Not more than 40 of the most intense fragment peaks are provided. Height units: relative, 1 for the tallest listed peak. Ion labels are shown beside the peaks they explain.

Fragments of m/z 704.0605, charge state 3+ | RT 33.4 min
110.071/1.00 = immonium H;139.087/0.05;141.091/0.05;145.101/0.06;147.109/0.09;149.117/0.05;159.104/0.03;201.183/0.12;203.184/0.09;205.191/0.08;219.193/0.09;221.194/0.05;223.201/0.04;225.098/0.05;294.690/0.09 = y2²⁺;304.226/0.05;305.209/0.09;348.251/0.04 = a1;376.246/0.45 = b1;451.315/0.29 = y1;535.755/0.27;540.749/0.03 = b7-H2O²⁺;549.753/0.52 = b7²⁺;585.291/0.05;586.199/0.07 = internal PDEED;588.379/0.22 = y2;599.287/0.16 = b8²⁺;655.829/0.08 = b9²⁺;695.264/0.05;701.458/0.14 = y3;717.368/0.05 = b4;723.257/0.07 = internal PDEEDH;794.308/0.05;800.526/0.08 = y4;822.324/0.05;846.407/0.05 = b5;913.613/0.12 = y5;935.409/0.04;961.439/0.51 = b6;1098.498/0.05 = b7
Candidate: [+304.2054]-APDEEDHVLVLHK[+304.2054]
Assignment confidence: 99%
Next best: -
Modifications: an iTRAQ 8-plex tag on the N-terminus and an iTRAQ 8-plex tag on K13; Mass error: -3.9 ppm; Intensity explained: 73%; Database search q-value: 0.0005; Measured neutral mass: 2109.160 Da; Termini: one end was not made by the enzyme; Order not shown by the fragments: P2-E4

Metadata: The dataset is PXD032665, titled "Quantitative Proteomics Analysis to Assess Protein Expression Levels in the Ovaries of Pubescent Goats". The sample derives from Capra hircus. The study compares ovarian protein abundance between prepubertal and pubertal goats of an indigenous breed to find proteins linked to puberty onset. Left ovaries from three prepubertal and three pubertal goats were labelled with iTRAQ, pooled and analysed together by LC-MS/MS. Proteolytic enzyme: trypsin. The data come from Q Exactive HF.